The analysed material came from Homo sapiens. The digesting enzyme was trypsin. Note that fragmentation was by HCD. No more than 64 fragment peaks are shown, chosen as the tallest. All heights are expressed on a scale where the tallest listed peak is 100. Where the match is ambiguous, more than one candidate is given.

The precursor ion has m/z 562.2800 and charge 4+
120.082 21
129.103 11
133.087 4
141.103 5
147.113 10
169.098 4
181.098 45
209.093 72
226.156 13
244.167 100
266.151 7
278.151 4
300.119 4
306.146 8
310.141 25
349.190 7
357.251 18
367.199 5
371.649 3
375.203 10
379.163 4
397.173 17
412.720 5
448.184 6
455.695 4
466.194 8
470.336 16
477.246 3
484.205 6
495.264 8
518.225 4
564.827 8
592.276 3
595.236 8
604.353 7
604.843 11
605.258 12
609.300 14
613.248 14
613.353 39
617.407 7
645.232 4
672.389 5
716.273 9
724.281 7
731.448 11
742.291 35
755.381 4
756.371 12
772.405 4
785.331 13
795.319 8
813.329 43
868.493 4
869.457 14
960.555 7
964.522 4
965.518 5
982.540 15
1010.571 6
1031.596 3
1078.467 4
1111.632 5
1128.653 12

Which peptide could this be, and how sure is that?
(pyro)-QPPPDSSEEAPPATQNFIIPK (0.99)

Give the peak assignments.
120.082 [immonium F]; 129.103 [y1-H2O]; 141.103 [int AP-CO]; 147.113 [y1]; 169.098 [int AP]; 181.098 [a2]; 209.093 [b2]; 226.156 [y2-H2O]; 244.167 [y2]; 266.151 [int APP]; 278.151 [a3]; 300.119 [int PDS]; 306.146 [b3]; 310.141 [int PPD]; 357.251 [y3]; 367.199 [int PPAT]; 375.203 [int NFI]; 397.173 [int PPDS]; 470.336 [y4]; 484.205 [int PPDSS]; 518.225 [b5]; 564.827 [y10++]; 604.353 [y11-H2O++]; 604.843 [y11-NH3++]; 605.258 [b6]; 609.300 [int PPATQN]; 613.248 [int PPDSSE]; 613.353 [y11++]; 617.407 [y5]; 731.448 [y6]; 960.555 [y8]; 1031.596 [y9]; 1128.653 [y10]

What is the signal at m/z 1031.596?
The signal at m/z 1031.596 corresponds to y9, namely the last 9 residues (ATQNFIIPK), charge 1+.

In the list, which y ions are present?
y1, y2, y3, y4, y5, y6, y8, y9, y10 and y11.

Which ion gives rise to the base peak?
m/z 244.167 is due to y2, that is, the last 2 residues (PK), charge 1+.